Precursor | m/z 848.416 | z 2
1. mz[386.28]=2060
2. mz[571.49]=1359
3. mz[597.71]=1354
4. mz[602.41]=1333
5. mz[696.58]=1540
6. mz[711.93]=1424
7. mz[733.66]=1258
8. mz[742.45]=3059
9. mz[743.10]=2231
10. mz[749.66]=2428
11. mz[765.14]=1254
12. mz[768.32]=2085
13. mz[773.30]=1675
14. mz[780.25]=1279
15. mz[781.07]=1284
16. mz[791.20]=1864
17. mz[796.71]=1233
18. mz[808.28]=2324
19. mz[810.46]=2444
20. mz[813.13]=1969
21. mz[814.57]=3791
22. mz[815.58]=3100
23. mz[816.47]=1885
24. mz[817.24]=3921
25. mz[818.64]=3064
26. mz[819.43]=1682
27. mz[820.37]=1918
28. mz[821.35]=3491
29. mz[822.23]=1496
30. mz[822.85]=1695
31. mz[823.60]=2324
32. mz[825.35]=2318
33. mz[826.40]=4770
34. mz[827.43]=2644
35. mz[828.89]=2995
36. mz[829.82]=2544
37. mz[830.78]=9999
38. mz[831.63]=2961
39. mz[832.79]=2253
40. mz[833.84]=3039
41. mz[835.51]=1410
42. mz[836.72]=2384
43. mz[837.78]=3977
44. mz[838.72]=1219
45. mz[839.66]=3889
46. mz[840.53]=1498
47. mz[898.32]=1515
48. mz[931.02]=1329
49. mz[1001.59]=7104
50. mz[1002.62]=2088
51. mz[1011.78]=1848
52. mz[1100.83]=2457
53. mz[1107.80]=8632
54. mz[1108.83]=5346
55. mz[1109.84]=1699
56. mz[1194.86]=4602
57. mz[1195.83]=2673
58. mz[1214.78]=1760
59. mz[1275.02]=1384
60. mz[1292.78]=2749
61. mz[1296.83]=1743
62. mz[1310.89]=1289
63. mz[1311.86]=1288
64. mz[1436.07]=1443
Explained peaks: 386.28 y(4), 602.41 y(6) +SE, 749.66 y(7) +F, 836.72 y(8) +S, 1107.80 y(11) +PSS, 1194.86 y(12) +S, 742.45 y(15)++ +TST, 1310.89 b(13), 571.49 b(6)-H2O, 1292.78 b(13)-H2O, 839.66 precursor-H2O++, 1108.83 y(11) M+1, 1195.83 y(12) M+1, 1311.86 b(13) M+1
Peptide candidates:
* LVTSTSPSSSFSEPGGR: 99%
Mods: none | Elemental formula: C71H114N20O28 | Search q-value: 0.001 | Neutral mass: 1694.817 Da | Residues the ladder does not order: L1-V2, T3-T5, P7-S9, S12-E13, P14-R17

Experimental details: In terms of species, the sample is from Selaginella moellendorffii. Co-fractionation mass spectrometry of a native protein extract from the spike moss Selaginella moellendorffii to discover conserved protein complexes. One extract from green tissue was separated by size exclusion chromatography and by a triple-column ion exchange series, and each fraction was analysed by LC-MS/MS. The sample: run type: fraction series; material: green tissue; extract: native protein extract, size exclusion chromatography; fraction: SEC fraction 04. The protein sample was treated with trypsin for digestion. Instrument of acquisition: Orbitrap Fusion Lumos. Fragments were measured at unit resolution, so match them within 0.5 m/z.